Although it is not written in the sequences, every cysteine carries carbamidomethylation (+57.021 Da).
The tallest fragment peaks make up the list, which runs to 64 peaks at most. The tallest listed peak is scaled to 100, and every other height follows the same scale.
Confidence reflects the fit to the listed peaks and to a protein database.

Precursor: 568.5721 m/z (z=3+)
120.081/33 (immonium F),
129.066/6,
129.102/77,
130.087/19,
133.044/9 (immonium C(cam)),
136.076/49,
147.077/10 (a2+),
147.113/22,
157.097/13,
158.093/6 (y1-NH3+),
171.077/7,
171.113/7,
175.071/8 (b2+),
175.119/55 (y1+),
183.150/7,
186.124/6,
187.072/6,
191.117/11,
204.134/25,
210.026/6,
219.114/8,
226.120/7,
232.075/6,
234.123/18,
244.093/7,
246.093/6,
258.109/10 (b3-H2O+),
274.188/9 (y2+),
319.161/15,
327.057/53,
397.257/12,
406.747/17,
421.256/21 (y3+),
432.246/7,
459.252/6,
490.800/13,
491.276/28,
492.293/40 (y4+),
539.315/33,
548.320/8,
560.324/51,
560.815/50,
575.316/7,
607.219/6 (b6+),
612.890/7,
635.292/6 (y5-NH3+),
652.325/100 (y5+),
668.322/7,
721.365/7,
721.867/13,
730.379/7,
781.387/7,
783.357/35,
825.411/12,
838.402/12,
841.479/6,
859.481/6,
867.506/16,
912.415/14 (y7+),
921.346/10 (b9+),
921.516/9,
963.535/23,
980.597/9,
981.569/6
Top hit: SSTSEDANEMCAFVR, probability 0.99
Mods: only the fixed ones; Formula: C67H106N20O28S2; Calculated monoisotopic mass: 1702.6927 Da; Error: +1.0 ppm; Share of listed intensity explained: 30%; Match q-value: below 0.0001; Measured neutral mass: 1702.694 Da; Order taken from the database: T3-D6, A7-N8

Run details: The material is from Staphylococcus aureus. Conditions of this sample: material: cytoplasmic proteins; method: label-free nanoLC-MS/MS. enzyme=trypsin.